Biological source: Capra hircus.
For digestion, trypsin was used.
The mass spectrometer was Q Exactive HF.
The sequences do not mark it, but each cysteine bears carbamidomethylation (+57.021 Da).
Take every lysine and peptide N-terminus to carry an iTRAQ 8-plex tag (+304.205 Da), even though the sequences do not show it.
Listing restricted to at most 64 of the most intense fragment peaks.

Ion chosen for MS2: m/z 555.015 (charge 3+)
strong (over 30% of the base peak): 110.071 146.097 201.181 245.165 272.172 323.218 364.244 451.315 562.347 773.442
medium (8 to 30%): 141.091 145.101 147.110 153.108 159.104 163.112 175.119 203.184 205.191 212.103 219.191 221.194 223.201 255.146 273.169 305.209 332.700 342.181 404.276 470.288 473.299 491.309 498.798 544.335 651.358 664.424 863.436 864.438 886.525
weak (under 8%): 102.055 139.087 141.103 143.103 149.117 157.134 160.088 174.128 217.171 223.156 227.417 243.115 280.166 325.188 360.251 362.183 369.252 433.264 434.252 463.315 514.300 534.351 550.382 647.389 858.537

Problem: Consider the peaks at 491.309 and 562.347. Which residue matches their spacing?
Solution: For a gap of 71.038, the match is alanine (A), with residue mass 71.037.

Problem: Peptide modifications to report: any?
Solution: The answer is no.

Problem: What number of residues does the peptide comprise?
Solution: 10 residues long.

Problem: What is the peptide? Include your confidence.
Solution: VSAPNLLNVK
ID confidence: confident
Other candidates: none close

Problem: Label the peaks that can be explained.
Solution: 305.209: cleaved tag | 404.276: b1 | 451.315: y1 | 463.315: a2 | 473.299: b2-H2O | 491.309: b2 | 534.351: a3 | 544.335: b3-H2O | 550.382: y2 | 562.347: b3 | 664.424: y3 | 773.442: b5 | 886.525: b6

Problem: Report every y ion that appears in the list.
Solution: y1, y2 and y3.